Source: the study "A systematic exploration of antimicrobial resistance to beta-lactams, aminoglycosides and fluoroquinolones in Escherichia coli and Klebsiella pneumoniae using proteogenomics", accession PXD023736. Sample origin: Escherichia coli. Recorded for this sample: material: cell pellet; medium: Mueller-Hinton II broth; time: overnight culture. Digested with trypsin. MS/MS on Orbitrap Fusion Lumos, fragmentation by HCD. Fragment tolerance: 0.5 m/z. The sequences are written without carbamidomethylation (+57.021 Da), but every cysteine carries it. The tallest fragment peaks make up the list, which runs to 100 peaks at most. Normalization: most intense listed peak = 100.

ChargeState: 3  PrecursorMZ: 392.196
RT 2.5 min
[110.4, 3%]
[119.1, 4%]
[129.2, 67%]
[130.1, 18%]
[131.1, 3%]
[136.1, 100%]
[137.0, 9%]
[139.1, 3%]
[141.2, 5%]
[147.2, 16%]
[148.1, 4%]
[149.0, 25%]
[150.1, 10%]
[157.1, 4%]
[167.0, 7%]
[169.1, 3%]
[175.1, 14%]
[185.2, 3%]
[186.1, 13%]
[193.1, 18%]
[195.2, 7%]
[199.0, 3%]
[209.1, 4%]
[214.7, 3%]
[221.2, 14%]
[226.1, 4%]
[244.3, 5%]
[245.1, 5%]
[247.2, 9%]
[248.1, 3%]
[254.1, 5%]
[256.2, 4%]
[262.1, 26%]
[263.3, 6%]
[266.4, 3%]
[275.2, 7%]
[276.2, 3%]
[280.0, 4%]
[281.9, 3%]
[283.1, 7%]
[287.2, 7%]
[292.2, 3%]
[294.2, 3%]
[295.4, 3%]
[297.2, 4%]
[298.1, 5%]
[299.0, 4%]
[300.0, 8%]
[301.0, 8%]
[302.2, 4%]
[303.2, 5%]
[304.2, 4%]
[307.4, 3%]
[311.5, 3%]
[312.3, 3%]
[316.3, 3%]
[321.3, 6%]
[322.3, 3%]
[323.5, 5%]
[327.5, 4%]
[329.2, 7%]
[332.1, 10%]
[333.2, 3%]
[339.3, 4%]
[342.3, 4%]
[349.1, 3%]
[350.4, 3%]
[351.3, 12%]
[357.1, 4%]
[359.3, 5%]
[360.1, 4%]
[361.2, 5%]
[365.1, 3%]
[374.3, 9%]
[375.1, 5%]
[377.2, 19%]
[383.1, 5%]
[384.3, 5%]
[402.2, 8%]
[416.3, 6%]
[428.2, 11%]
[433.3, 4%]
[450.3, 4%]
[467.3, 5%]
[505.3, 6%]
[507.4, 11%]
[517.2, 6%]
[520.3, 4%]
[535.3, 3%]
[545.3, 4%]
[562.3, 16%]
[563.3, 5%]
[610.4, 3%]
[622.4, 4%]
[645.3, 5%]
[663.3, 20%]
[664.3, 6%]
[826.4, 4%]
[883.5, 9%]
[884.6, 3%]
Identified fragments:
- 129.2: y1-H2O+
- 136.1: imm(Y)
- 147.2: y1+
- 175.1: b3++
- 262.1: y2+
- 292.2: b2+
- 321.3: a3+
- 332.1: y6++ or b3-NH3+
- 349.1: b3+
- 377.2: y3+
- 505.3: y4+
- 562.3: y5+
- 563.3: y5+ M+1
- 663.3: y6+
- 664.3: y6+ M+1
- 826.4: y7+
- 883.5: y8+
- 884.6: y8+ M+1
Peptide matches:
- KYGYTGKDDK (prob. 99%)
Modifications: none
Calculated mass: 1173.5666 Da
Intensity explained: 41%
Cleavages seen: 8 of 9
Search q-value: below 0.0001
Protein: Glycerophosphodiester phosphodiesterase, periplasmic (glpQ, P09394)
Measured neutral mass: 1173.566 Da